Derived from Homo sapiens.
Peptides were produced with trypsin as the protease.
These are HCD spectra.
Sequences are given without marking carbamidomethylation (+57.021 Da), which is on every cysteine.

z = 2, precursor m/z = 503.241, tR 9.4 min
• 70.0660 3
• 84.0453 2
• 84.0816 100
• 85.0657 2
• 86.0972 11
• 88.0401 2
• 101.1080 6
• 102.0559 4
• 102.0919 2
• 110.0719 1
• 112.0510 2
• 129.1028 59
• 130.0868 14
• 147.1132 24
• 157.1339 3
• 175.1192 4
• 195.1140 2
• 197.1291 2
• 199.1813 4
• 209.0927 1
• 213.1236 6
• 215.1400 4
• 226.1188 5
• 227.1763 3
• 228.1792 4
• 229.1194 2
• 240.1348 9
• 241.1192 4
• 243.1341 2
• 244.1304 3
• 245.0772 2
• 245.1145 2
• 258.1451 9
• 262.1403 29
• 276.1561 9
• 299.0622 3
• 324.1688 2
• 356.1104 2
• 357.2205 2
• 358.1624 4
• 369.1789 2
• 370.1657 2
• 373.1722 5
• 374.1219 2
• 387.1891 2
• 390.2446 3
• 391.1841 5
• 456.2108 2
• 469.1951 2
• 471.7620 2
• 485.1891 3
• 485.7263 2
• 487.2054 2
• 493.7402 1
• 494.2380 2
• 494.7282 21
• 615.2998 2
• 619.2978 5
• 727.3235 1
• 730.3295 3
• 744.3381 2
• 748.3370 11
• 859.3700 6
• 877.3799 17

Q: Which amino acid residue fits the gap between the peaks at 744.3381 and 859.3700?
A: gap=115.0319; residue=aspartate (D); residue mass=115.0269

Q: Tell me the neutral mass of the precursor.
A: M = (m/z − 1.00728) × 2 = 1004.467 Da.

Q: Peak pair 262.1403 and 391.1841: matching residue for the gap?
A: Taking the difference yields 129.0438, in agreement with glutamate (E), residue mass 129.0426.

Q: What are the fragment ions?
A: {"147.11": "y(1)+", "262.14": "y(2)+", "391.18": "y(3)+", "619.30": "y(5)+", "748.34": "y(6)+", "877.38": "y(7)+", "258.15": "b(2)+", "387.19": "b(3)+", "615.30": "b(5)+", "744.34": "b(6)+", "859.37": "b(7)+", "129.10": "y(1)-H2O+", "130.09": "y(1)-NH3+", "244.13": "y(2)-H2O+", "245.11": "y(2)-NH3+", "373.17": "y(3)-H2O+", "730.33": "y(6)-H2O+", "240.13": "b(2)-H2O+", "241.12": "b(2)-NH3+", "369.18": "b(3)-H2O+", "370.17": "b(3)-NH3+", "485.19": "b(4)-NH3+", "101.11": "a(1)+", "494.24": "precursor-H2O++", "494.73": "precursor-NH3++", "215.14": "internal LE-CO", "229.12": "internal DL", "243.13": "internal LE", "245.08": "internal ED", "356.11": "internal EED-H2O", "358.16": "internal EDL", "374.12": "internal EED", "487.21": "internal EEDL", "84.05": "Imm-E-H2O", "84.08": "Imm-K-NH3", "86.10": "Imm-L/I", "88.04": "Imm-D", "102.06": "Imm-E"}

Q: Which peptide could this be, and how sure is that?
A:
1) KEEDLEDK	99%

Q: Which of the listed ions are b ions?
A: b2, b3, b5, b6 and b7.